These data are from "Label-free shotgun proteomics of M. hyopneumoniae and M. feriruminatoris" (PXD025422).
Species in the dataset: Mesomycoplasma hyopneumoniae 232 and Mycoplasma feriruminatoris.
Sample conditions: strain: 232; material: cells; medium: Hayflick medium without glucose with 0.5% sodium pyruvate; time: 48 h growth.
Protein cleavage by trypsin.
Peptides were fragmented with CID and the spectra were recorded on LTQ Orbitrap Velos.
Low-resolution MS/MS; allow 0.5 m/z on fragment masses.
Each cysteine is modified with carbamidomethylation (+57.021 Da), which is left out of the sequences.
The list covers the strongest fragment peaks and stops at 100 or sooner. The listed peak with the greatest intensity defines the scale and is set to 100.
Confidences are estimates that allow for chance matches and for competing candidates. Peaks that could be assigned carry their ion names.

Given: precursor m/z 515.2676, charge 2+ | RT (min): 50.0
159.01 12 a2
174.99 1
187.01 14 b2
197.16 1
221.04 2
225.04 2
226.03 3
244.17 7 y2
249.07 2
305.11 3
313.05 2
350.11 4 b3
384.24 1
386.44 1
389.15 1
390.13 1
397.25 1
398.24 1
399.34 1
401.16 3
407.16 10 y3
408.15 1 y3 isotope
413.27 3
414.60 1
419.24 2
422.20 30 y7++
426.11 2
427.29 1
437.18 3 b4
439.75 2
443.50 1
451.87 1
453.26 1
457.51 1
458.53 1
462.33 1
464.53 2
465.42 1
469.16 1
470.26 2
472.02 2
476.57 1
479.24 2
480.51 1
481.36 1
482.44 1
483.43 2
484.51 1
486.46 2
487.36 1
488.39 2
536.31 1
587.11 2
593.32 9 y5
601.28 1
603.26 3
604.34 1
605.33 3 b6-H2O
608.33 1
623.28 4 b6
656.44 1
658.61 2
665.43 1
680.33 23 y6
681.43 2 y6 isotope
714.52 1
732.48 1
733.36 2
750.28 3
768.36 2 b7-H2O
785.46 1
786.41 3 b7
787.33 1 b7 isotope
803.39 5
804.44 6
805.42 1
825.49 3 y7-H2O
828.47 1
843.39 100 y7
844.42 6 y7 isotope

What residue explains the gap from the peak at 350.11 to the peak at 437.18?
A residue mass of 87.03, that of serine (S), matches the observed gap of 87.07.

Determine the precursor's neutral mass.
1028.521 Da, which is the difference m/z − 1.00728 multiplied by 2.

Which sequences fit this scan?
SVYSVSYPK, probability 99%

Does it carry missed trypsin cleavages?
None present.

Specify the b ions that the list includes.
b2, b3, b4, b6 and b7.

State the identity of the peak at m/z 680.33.
The ion y6 accounts for m/z 680.33: the last 6 residues (SVSYPK), charge 1+.

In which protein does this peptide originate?
Lipoprotein (mhp378, Q600S6, Mesomycoplasma hyopneumoniae), residues 426 to 434.